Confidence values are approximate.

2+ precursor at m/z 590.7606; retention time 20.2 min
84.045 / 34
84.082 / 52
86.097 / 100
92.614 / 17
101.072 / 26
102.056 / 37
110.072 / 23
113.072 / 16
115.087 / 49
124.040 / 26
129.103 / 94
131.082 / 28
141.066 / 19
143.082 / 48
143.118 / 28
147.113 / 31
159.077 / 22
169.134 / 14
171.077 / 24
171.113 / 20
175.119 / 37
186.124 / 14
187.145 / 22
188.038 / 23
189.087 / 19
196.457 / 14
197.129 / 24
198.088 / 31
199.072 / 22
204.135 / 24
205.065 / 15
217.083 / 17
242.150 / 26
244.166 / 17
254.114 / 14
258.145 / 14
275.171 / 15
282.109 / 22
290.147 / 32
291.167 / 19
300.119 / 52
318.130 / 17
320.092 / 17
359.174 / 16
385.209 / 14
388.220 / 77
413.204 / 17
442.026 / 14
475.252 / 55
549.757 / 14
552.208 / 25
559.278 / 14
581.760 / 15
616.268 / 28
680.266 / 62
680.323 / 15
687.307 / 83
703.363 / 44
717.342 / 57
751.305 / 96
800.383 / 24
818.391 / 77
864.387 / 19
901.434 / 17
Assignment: GTGM[+15.9949]DIDSPSGK (prob. 99%)
PTMs: oxidation on M4; Calculated monoisotopic mass: 1179.5078 Da; Share of listed intensity explained: 43%; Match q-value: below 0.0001; Protein: AHNAK nucleoprotein (AHNAK, A0A671VWS5); Taxon: Sparus aurata; Order not shown by the fragments: G1-T2, G3-M4, I6-D7
Assignments: 147.113 y1 | 204.135 y2 | 291.167 y3 | 388.220 y4 | 475.252 y5 | 703.363 y7 | 818.391 y8 | 159.077 b2 | 129.103 y1-18 | 186.124 y2-18 | 800.383 y8-18 | 901.434 y9-64 | 141.066 b2-18 | 198.088 b3-18 | 131.082 a2 | 581.760 precursor-18(2+) | 282.109 int DSP-18 | 300.119 int DSP | 320.092 int GM[+15.9949]D | 413.204 int IDSP | 84.082 Imm-K-17 | 86.097 Imm-L/I

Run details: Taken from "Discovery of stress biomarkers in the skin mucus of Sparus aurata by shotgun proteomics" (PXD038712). Sample: Sparus aurata. Recorded for this sample: material: skin mucus; treatment: hypoxia. Protein cleavage by trypsin. Tandem mass spectra were obtained on Q Exactive.